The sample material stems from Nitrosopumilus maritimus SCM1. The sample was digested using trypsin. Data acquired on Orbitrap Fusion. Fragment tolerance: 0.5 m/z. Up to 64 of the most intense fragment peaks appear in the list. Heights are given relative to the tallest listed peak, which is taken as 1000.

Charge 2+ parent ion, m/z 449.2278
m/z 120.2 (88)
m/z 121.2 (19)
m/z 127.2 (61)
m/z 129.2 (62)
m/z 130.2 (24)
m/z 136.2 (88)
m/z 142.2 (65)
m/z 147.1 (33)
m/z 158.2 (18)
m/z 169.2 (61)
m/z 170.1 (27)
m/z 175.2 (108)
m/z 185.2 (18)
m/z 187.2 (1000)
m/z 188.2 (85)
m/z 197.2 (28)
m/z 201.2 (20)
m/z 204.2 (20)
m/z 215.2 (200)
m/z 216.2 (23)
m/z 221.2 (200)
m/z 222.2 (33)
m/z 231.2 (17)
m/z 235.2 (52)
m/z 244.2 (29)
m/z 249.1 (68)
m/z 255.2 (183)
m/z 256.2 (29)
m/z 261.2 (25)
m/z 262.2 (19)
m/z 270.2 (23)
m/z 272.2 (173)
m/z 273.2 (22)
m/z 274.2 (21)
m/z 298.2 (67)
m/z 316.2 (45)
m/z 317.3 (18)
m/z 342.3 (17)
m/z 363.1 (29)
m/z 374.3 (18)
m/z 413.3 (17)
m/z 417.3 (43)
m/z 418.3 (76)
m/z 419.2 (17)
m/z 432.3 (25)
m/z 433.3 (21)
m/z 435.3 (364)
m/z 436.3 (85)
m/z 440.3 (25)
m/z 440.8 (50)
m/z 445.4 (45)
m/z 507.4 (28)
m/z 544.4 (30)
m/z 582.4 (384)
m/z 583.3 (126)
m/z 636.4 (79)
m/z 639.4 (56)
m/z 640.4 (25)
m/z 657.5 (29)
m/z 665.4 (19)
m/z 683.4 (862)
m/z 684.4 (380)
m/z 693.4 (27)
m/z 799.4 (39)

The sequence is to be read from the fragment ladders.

The 2+ precursor at m/z 449.2278 corresponds to a neutral mass of 896.441 Da.

Here is the y series, read from the C-terminus and starting from water plus a proton (19.018):
y1 175.2: +156.2 = R
y2 272.2: +97.0 = P
y3 435.3: +163.1 = Y
y4 582.4: +147.1 = F
y5 683.4: +101.0 = T
Spacing between the final y ion and MH+: 214.0 = a gap, perhaps D + V, or L/I + T

b series, read from the N-terminus, beginning at a proton (1.007):
b2 215.2: +214.2 = a gap, perhaps D + V, or L/I + T
b3 316.2: +101.0 = T

What the steps support is (214.2 Da)TFYPR; they leave the rest open.

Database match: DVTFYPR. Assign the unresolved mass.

214.2 = DV (calculated 214.095)
The whole peptide comes to 896.439 Da, against 896.441 measured.

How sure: 99%
Ions assigned: 120.2 F immonium; 136.2 Y immonium; 175.2 y1; 187.2 a2; 197.2 b2-H2O; 215.2 b2; 255.2 y2-NH3; 272.2 y2; 298.2 b3-H2O; 316.2 b3; 417.3 y3-H2O; 418.3 y3-NH3; 419.2 y3-NH3 iso1; 435.3 y3; 436.3 y3 iso1; 440.3 precursor-H2O++; 445.4 b4-H2O; 582.4 y4; 583.3 y4 iso1; 665.4 y5-H2O; 683.4 y5; 684.4 y5 iso1